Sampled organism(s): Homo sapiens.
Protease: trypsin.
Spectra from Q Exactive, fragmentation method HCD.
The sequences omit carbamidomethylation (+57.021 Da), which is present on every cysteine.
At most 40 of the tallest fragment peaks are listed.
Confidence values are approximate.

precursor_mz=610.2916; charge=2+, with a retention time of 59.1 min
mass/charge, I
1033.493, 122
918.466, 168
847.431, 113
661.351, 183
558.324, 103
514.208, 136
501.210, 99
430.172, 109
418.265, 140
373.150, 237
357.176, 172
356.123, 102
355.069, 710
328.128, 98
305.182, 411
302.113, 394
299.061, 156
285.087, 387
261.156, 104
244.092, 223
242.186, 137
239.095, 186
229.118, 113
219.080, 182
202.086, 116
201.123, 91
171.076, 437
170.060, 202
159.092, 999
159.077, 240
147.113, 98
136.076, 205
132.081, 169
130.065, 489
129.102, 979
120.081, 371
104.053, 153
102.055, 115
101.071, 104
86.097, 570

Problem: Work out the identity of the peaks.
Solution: 159.092 immonium W, 86.097 immonium L/I, 305.182 y_3+, 302.113 b_2+, 159.077 y_2-H2O+, 373.150 b_3+, 661.351 y_6+, 357.176 int. NEL, 918.466 y_8+, 418.265 y_4+, 1033.493 y_9+, 102.055 y_1-H2O+, 847.431 y_7+, 430.172 int. WNE, 501.210 int. AWNE

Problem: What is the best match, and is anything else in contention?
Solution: WDAWNELKGT
Estimated confidence: 99%

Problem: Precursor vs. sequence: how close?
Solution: Theoretical m/z 610.2907; mass error +1.4 ppm.

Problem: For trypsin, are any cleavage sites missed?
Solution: Missed cleavage count: 1; located after K8.

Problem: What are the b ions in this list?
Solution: b2 and b3.